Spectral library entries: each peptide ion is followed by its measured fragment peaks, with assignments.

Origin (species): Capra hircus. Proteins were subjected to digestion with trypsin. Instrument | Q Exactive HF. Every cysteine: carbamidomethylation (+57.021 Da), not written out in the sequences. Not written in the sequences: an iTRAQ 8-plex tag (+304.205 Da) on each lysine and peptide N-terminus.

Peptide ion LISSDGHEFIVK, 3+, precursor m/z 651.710
110.0712 100 immonium H
136.0758 5
139.0866 4
141.0914 9
145.1005 8
147.1091 13
149.1163 4
159.1039 7
163.1117 5
165.1177 3
167.0929 8 internal-GH-CO
195.0874 6 internal-GH
201.1822 20
203.1836 17
205.1904 9
219.1927 13
221.1940 12
223.2008 6
267.1089 4 internal-HE
305.2085 10 tag ion
324.1298 4 internal-GHE
418.2926 28 b1
433.2667 4
451.3138 26 y1
484.7743 5
493.7800 28
507.7774 21 b7 2+
531.3762 15 b2
538.2755 11
550.3835 17 y2
558.3022 6
572.2997 25 b8 2+
618.4099 4 b3
623.3608 3
645.8312 4 b9 2+
663.4682 6 y3
810.5378 7 y4
820.4662 14 b5
877.4893 35 b6
939.5723 4 y5
Estimated probability: 99%